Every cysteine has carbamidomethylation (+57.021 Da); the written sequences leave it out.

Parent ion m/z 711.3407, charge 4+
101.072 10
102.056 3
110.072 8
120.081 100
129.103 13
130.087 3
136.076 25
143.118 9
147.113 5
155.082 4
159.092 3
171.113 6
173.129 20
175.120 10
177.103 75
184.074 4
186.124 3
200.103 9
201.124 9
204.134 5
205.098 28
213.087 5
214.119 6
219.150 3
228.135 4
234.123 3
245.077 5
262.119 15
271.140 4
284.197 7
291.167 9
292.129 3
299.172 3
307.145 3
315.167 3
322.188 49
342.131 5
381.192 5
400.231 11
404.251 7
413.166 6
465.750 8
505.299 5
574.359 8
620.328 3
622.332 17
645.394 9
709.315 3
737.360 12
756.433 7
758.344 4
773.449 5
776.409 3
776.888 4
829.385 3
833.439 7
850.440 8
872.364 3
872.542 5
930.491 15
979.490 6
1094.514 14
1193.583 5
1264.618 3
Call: GFGFVNFTTHEAAAQAVDELN[Deamidated]GKDFR, probability 90%
Modifications: deamidation on N21 | Formula: C127H184N34O41 | Monoisotopic mass: 2841.3358 Da | Intensity explained: 62% | Order not fixed by the main ion series: G1-F2, F4-Q15, G22-D24
Fragment annotation:
101.072 10 imm(Q)
102.056 3 imm(E)
110.072 8 imm(H)
120.081 100 imm(F)
129.103 13 ?
130.087 3 ?
136.076 25 ?
143.118 9 int(AV-CO)
147.113 5 ?
155.082 4 ?
159.092 3 ?
171.113 6 int(AV)
173.129 20 ?
175.120 10 y1
177.103 75 a2
184.074 4 ?
186.124 3 int(GK)
200.103 9 int(AQ)
201.124 9 ?
204.134 5 ?
205.098 28 b2
213.087 5 ?
214.119 6 int(VN)
219.150 3 ?
228.135 4 ?
234.123 3 a3
245.077 5 int(DE)
262.119 15 b3
271.140 4 int(AAQ)
284.197 7 ?
291.167 9 ?
292.129 3 ?
299.172 3 int(QAV)
307.145 3 ?
315.167 3 ?
322.188 49 y2
342.131 5 ?
381.192 5 ?
400.231 11 ?
404.251 7 ?
413.166 6 ?
465.750 8 ?
505.299 5 ?
574.359 8 ?
620.328 3 ?
622.332 17 y5
645.394 9 ?
709.315 3 ?
737.360 12 y6
756.433 7 ?
758.344 4 ?
773.449 5 ?
776.409 3 ?
776.888 4 ?
829.385 3 ?
833.439 7 ?
850.440 8 y7
872.364 3 ?
872.542 5 ?
930.491 15 ?
979.490 6 y8
1094.514 14 y9
1193.583 5 y10
1264.618 3 y11

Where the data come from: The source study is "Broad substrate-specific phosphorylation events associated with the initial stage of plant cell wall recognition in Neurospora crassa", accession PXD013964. The sample was obtained from Neurospora crassa. Sample conditions: strain: FGSC 2489; genotype: wild type; medium: Vogel's salts, pre-grown on 2% sucrose; treatment: D-galacturonic acid + L-rhamnose; dose: 1 mM each; time: 2 minute. Digest: trypsin. The mass spectrometer used for acquisition was Q Exactive.